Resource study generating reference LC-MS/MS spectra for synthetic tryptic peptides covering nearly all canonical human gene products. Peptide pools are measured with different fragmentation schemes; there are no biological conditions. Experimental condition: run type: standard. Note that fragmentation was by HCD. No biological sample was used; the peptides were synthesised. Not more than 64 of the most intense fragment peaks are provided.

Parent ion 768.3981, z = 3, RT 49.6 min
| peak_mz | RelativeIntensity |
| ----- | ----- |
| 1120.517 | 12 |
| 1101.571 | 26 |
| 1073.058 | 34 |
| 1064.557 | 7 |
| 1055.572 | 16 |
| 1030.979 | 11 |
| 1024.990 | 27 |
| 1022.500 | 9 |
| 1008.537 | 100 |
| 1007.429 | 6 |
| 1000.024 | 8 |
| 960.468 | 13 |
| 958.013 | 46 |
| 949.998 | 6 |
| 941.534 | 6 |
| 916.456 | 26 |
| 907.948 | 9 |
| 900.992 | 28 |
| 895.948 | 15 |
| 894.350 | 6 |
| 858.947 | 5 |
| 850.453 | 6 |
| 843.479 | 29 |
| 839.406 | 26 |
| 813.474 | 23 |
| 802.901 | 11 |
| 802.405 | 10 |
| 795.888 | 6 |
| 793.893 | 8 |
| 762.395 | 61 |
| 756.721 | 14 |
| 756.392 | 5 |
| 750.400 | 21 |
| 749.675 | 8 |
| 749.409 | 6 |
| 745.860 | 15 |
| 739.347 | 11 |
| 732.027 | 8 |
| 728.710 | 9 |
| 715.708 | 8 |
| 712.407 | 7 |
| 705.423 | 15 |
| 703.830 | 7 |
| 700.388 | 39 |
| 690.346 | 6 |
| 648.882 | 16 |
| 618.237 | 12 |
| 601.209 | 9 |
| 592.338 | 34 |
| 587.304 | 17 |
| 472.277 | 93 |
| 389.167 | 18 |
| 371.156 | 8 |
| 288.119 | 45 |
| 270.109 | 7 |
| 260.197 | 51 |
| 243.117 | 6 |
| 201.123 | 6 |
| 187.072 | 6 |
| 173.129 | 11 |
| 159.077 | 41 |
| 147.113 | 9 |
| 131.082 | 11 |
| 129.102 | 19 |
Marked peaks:
- y1, 147.11
- y2, 260.20
- y4, 472.28
- y5, 587.30
- y6, 700.39
- y7, 813.47
- y8, 941.53
- y9, 1055.57
- y10²⁺, 592.34
- y11²⁺, 648.88
- y12²⁺, 705.42
- y14²⁺, 843.48
- y15²⁺, 900.99
- y16²⁺, 958.01
- y17²⁺, 1008.54
- y18²⁺, 1073.06
- y18³⁺, 715.71
- y19²⁺, 1101.57
- b2, 159.08
- b3, 288.12
- b4, 389.17
- b6, 618.24
- b8, 894.35
- b9, 1007.43
- b10, 1120.52
- b13²⁺, 745.86
- b14²⁺, 802.41
- b15²⁺, 858.95
- b16²⁺, 916.46
- b18²⁺, 1022.50
- y1-H2O, 129.10
- y17-NH3²⁺, 1000.02
- b3-H2O, 270.11
- b4-H2O, 371.16
- b6-NH3, 601.21
- b14-NH3²⁺, 793.89
- b16-NH3²⁺, 907.95
- a2, 131.08
- precursor-H2O³⁺, 762.40
- int(GE), 187.07
- b14²⁺ 13C, 802.90
Proposed sequence: TGETNDFELLKNQLLDPDIK (very high)
Calculated monoisotopic mass: 2302.1693 Da | Mass error: +1.4 ppm | Neutral mass: 2302.172 Da | Residues whose order the peaks leave open: F7-E8, P17-D18